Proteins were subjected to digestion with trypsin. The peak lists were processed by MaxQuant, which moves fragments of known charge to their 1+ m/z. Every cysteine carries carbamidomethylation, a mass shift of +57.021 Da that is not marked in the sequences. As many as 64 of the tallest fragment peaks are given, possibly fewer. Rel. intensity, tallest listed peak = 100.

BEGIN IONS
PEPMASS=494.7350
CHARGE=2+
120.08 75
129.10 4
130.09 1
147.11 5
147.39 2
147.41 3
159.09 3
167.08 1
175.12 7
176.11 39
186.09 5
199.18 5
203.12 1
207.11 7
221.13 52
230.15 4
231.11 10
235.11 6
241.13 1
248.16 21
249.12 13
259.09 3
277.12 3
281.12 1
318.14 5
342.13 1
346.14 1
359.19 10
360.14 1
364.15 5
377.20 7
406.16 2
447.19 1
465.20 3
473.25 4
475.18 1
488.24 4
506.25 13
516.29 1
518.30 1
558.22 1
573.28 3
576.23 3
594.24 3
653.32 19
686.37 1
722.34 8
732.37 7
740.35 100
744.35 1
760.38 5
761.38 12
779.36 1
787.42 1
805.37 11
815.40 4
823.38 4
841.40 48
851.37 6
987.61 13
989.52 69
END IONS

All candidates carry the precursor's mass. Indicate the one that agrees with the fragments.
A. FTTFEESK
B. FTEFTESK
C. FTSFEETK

FTSFEETK, choice C. Count of matched b and y ions: 4 for A, 4 for B and 8 for C.

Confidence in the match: high
Fragment assignments:
| m/z | ion |
|---|---|
| 147.11 | y1 |
| 248.16 | y2 |
| 377.20 | y3 |
| 506.25 | y4 |
| 653.32 | y5 |
| 740.35 | y6 |
| 841.40 | y7 |
| 249.12 | b2 |
| 129.10 | y1-H2O |
| 130.09 | y1-NH3 |
| 230.15 | y2-H2O |
| 359.19 | y3-H2O |
| 488.24 | y4-H2O |
| 722.34 | y6-H2O |
| 823.38 | y7-H2O |
| 231.11 | b2-H2O |
| 318.14 | b3-H2O |
| 221.13 | a2 |
| 207.11 | int SF-CO |
| 235.11 | int SF |
| 259.09 | int EE |
| 277.12 | int FE |
| 342.13 | int EET-H2O |
| 346.14 | int SFE-H2O |
| 360.14 | int EET |
| 364.15 | int SFE |
| 406.16 | int FEE |
| 465.20 | int TSFE |
| 120.08 | imm(F) |